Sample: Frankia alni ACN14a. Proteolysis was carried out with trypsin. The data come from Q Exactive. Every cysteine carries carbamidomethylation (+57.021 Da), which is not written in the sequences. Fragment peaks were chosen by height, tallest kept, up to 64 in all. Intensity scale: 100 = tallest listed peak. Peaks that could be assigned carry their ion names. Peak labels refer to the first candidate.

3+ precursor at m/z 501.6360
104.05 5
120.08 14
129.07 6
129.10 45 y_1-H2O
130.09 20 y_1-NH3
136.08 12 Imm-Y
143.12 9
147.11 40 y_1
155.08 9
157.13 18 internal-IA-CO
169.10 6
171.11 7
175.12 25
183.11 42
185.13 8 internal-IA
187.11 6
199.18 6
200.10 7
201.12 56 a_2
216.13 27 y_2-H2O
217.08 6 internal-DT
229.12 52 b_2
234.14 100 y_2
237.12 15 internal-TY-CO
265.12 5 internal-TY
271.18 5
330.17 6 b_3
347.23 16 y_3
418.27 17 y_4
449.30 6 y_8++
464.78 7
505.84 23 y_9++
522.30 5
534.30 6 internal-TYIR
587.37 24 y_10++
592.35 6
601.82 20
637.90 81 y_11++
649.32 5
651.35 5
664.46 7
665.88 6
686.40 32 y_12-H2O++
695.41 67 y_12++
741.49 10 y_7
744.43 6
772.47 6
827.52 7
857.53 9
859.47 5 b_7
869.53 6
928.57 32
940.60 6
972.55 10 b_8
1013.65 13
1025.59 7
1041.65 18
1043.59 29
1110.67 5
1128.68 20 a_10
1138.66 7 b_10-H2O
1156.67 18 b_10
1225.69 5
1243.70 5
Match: LDTYIRPLIAISK
Conf.: confident
Formula: C70H119N17O19; Theoretical neutral mass: 1501.8868 Da; Precursor error: -0.4 ppm; Cleavages seen: 12 of 12; Protein match: Fructose-bisphosphate aldolase (fbaA, Q0RBA8); Protein positions: 102-114; Observed mass: 1501.886 Da; Residues whose order the peaks leave open: none